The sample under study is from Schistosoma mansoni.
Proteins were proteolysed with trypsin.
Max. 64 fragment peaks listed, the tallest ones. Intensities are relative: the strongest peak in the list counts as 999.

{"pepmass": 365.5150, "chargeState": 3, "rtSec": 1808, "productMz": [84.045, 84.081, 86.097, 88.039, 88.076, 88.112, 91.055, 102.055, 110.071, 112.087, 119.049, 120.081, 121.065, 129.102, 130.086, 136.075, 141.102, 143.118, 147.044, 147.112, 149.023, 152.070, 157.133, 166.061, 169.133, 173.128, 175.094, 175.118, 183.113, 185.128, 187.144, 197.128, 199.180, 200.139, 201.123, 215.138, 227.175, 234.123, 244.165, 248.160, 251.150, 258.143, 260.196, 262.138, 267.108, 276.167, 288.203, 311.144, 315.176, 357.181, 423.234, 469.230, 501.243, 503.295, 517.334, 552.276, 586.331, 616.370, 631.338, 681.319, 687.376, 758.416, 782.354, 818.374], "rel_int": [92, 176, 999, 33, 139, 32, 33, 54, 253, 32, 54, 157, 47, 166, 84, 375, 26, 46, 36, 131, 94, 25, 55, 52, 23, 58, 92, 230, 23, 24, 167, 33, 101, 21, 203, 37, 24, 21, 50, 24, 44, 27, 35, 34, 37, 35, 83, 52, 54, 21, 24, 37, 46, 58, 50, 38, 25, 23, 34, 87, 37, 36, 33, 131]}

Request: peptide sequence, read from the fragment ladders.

Precursor record: m/z 365.5150 | charge 3+ | neutral mass 1093.523 Da.

For the y series, read from the C-terminus and start from water plus a proton (19.018):
y1 175.118: +156.100 = R
y2 276.167: +101.049 = T
y3 423.234: +147.067 = F
y4 552.276: +129.042 = E
y5 681.319: +129.043 = E
y6 818.374: +137.055 = H
Difference between MH+ and the last y ion: 276.16 = a gap consistent with L/I + Y

Partial sequence: [gap 276.16]HEEFTR.

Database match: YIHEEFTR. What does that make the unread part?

YI accounts for the 276.16 gap (calc. 276.147).
Calculated mass 1093.519 Da; observed 1093.523 Da.

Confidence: 99%
Fragment matches:
- 84.045: Imm-E-H2O
- 86.097: Imm-L/I
- 102.055: Imm-E
- 110.071: Imm-H
- 112.087: Imm-R-NH3
- 120.081: Imm-F
- 136.075: Imm-Y
- 175.118: y1
- 251.150: int IH
- 267.108: int HE
- 276.167: y2
- 423.234: y3
- 552.276: y4
- 681.319: y5
- 818.374: y6